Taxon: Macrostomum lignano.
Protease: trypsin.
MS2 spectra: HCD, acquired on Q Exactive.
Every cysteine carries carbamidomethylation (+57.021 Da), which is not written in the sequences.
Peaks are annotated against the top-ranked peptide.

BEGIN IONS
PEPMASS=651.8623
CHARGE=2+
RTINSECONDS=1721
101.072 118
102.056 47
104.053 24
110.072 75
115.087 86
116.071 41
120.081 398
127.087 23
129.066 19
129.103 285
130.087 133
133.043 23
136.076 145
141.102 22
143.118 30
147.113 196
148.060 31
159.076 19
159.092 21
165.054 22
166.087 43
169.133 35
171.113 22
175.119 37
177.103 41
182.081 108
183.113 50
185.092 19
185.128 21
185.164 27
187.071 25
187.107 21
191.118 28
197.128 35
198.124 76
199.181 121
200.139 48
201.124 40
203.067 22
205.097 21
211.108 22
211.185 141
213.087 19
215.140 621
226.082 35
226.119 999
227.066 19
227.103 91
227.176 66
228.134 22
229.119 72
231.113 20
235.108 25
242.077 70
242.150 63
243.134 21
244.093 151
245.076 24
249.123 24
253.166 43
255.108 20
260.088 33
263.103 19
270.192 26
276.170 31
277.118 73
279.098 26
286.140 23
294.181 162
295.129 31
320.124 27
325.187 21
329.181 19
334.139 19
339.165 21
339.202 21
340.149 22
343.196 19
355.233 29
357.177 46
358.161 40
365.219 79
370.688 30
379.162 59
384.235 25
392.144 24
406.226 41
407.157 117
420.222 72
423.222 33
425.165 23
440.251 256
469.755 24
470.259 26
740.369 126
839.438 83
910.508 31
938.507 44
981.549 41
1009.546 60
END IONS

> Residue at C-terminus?
The residue is lysine (K).

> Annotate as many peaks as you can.
147.113 y1, 294.181 y2, 365.219 y3, 270.192 b2, 384.235 b3, 740.369 b7, 370.688 b7^2, 839.438 b8, 420.222 b8^2, 938.507 b9, 469.755 b9^2, 1009.546 b10, 129.103 y1-H2O, 130.087 y1-NH3, 276.170 y2-H2O, 253.166 b2-NH3, 910.508 a9, 981.549 a10, 242.077 internal GSD-H2O, 260.088 internal GSD, 120.081 immonium F, 470.259 b9^2 isotope

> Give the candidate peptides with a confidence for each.
1. LRNPGSDVVAFK (0.99)

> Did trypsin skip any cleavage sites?
1, located after R2.

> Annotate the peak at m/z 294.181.
m/z 294.181 is labelled y2, which refers to the last 2 residues (FK), charge 1+.

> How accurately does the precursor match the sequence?
The m/z calculates to 651.8619, so the error is +0.7 ppm.